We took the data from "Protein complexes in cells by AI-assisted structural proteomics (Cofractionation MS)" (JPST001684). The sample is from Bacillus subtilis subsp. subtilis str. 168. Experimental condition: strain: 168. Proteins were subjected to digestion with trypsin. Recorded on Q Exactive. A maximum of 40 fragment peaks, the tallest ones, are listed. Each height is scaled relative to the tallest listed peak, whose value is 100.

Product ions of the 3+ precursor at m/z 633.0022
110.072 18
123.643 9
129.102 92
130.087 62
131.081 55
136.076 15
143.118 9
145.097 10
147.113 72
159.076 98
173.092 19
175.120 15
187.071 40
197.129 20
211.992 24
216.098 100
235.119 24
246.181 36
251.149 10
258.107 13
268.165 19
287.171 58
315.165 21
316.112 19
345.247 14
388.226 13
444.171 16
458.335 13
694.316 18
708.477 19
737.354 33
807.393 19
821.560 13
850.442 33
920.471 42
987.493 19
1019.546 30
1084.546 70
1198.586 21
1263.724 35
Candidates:
1) SAGVITAVNPHLGYEAAAR (very high)
Calculated monoisotopic mass: 1895.9854 Da; Protein's organism: Bacillus subtilis; Neutral mass: 1895.985 Da
Ions assigned:
m/z 110.072: immonium H
m/z 131.081: a2
m/z 136.076: immonium Y
m/z 145.097: internal TA-CO
m/z 159.076: b2
m/z 173.092: internal TA
m/z 175.120: y1
m/z 216.098: b3
m/z 235.119: internal PH
m/z 251.149: internal HL
m/z 287.171: a4
m/z 315.165: b4
m/z 388.226: y4
m/z 737.354: y7
m/z 850.442: y8
m/z 987.493: y9
m/z 1084.546: y10
m/z 1198.586: y11